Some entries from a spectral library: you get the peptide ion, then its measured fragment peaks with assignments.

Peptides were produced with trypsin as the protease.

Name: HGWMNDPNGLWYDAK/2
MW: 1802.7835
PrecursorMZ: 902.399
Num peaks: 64
103.1226 9
110.0687 23
120.0800 6
129.1014 100 y1-H2O
136.0754 24 Imm-Y
147.1100 13 y1
156.1488 9
159.0917 11 Imm-W
169.0967 5
171.0985 3
174.1598 88
185.1221 4
187.1075 2
195.0884 23 b2
218.1500 16 y2
226.1172 6
230.1127 3
234.0992 4
245.0815 12
258.1431 7
284.1355 5
292.1285 9
297.1935 4
325.1879 8
333.1772 8 y3
363.1619 10 b3-H2O
381.1674 14 b3
408.2253 3
426.2383 3
476.2707 5
496.2409 8 y4
682.3215 10 y5
712.3566 4
723.2654 6 b6-H2O
728.3909 5
741.2813 32 b6
745.3595 4
762.3601 5
847.3698 11
852.4193 21 y7
883.9105 13
884.4147 31
957.5049 6
967.4587 7
1010.3900 6
1046.4963 7 y9-NH3
1064.5040 47
1203.5791 6
1290.6038 6
1486.7335 9
1532.7302 8
1539.7407 7
1568.7455 8
1577.7343 9
1611.7701 7
1614.7502 12
1631.7617 10
1661.8354 30
1685.7985 7
1713.8352 10
1720.7996 6
1730.8014 19
1748.8101 22
1784.8103 17
Match confidence: very high

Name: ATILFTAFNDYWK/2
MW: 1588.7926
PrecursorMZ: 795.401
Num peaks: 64
102.0548 4
110.0708 7
120.0803 23 Imm-F
129.0960 13
130.0775 7
136.0812 17
145.0966 7 a2
147.1124 11 y1
155.0814 10 b2-H2O
159.0918 9 Imm-W
173.1102 29
175.1068 6
187.1299 10
197.1279 4
199.1801 11 internal IL-CO
201.1219 7
211.1441 4
213.1382 8
215.1307 9
219.1130 4 internal AF
221.1289 3 internal FT-CO
227.1739 9 internal IL
230.0997 8
233.1653 9
249.1236 3 internal FT
261.1569 7
268.1657 100 b3-H2O
286.1762 21 b3
294.1807 4
302.1517 8 internal FTA-H2O
320.1610 5 internal FTA
328.2227 3 internal TIL
333.1920 19 y2
344.1963 4
350.1488 3 internal YW
369.2188 5
371.2659 6 a4
377.1429 8 internal FND
388.2245 4
393.1412 6 internal NDY
397.2095 3
399.2604 14 b4
402.2455 4
415.2342 8
433.2437 5 internal LFTA
448.1827 5 internal AFND
496.2579 17 y3
517.2819 5
549.2328 6
611.2787 13 y4
649.2850 5
695.2886 8
725.3201 22 y5
777.3771 5
872.3938 36 y6
922.4764 4
943.4290 36 y7
1044.4755 74 y8
1116.5668 7
1173.5308 12 y9-H2O
1191.5490 84 y9
1286.5925 5
1304.6289 35 y10
1416.7084 5
Match confidence: very high

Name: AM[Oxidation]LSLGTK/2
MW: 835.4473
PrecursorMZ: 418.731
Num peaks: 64
102.0548 13
120.0806 11
127.0864 12
129.1001 50
130.0771 17
136.0756 7
138.0548 100
147.1148 26 y1
155.0830 21 b2-CH4SO
157.1037 4
159.0990 9
166.0865 3
173.1288 4
175.1149 9
180.1014 14
197.1284 4
199.0981 9
201.1574 7
202.0534 19
219.0799 27 b2
219.1352 8
227.1023 10
230.1501 4 y2-H2O
233.1308 5
240.1579 3
244.1660 63
248.1597 9 y2
261.1273 4
270.1924 16
287.1723 4 y3-H2O
305.1819 20 y3
313.1879 3
355.1997 9 b4-CH4SO
359.1974 4
391.1955 4
422.2876 5
440.2990 4
450.2823 15
468.2939 12
470.2609 39
505.2951 40 y5
525.2868 7
557.2559 5
569.3375 6
577.2732 21
579.3271 4
597.3365 20
600.3733 8 y6-H2O
618.3822 88 y6
625.2874 9
628.3766 8
656.3681 16
660.3113 9
666.3563 31
681.3674 3
684.3676 22
701.4211 32 y7-CH4SO
722.3367 38
754.4488 5
755.4383 4
757.4717 5
765.4155 7 y7
765.4199 8
772.4636 52
Match confidence: very high

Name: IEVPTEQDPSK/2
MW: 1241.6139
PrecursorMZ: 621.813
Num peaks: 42
104.1197 8
110.0710 11
120.0808 7
127.0866 7
129.1010 40 y1-H2O
136.0728 7
141.0766 3
143.1051 4
147.1165 15
156.1008 5
159.0802 5
171.0967 11
183.1280 4
187.0842 4
197.1286 2 internal VP
201.1241 4
215.1391 33 a2
240.1260 3
243.1343 88 b2
251.1027 6
331.1981 22 y3
345.2253 4
349.2249 9
446.2299 5 y4
557.3068 29
561.2775 6
571.2400 27 internal PTEQD
574.2886 6 y5
576.2888 7
603.3351 29
670.3052 7
703.3227 9 y6
772.3547 6
804.3751 15 y7
857.4056 10
883.4234 7 y8-H2O
901.4261 100 y8
901.4293 35
1000.4949 17 y9
1126.6174 6
1161.6591 14
1224.6289 7
Match confidence: very high

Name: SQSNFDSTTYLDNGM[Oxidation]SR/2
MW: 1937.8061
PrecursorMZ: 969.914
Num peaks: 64
105.0656 8
120.0809 4 Imm-F
127.0863 3
129.1020 100
147.1056 7
156.1360 10
171.1198 13
174.1597 75
181.0607 5
188.1336 5
199.0710 4 b2-NH3
202.0821 6
205.2389 12
216.0962 23 b2
230.0938 3
242.1805 17
244.1107 3
256.1751 3
262.1365 4
268.1103 4
274.1886 3
285.1239 5 b3-H2O
300.1580 5
303.1301 4 b3
327.2151 6
345.2259 5
399.1602 5 b4-H2O
417.1731 3 b4
464.1770 5 internal SNFD
516.2538 8 y5-CH4SO
564.2381 6 b5
580.2509 11 y5
631.2793 7 y6-CH4SO
695.2750 15 y6
744.3619 10 y7-CH4SO
757.3684 4
789.3978 5
808.3629 20 y7
860.4370 5
890.4372 3
905.4688 9
907.4257 13 y8-CH4SO
912.4283 3
942.4512 3
951.4695 8
1008.4775 14 y9-CH4SO
1032.4921 4
1072.4771 19 y9
1109.5234 11 y10-CH4SO
1161.5520 4
1173.5289 13 y10
1196.5559 17 y11-CH4SO
1224.5446 4
1260.5498 16 y11
1277.5758 4
1311.5844 17 y12-CH4SO
1357.6023 4
1375.5850 15 y12
1458.6646 7
1857.9421 5
1919.8851 6
1966.9954 10
2663.2852 12
2732.2944 9
Match confidence: very high

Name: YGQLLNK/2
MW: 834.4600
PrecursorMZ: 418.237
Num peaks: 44
101.0720 14 Imm-Q
110.0710 8
120.0806 5
129.0999 22
136.0754 100 Imm-Y
147.0851 14
155.0878 2
175.1185 2
183.1472 2
186.0872 7 internal GQ
193.0973 5 a2
197.1288 2
199.1807 1
201.1226 2
209.0926 2
211.1462 1
219.1338 2
221.0920 8 b2
226.1193 6
228.1352 2 internal LN
235.1647 6
236.6241 3
238.1169 2
244.1395 4
259.1344 3
261.1561 18 y2
266.1266 3
278.1506 2
296.1601 3
299.1695 11 internal GQL
349.1491 6 b3
374.2404 11 y3
395.2299 5
487.3247 10 y4
500.2339 4
598.3580 6 y5-NH3
615.3837 7 y5
628.2920 4
628.2958 16
655.3765 7 y6-NH3
672.4036 39 y6
725.3502 10
810.4404 8
838.4340 12
Match confidence: very high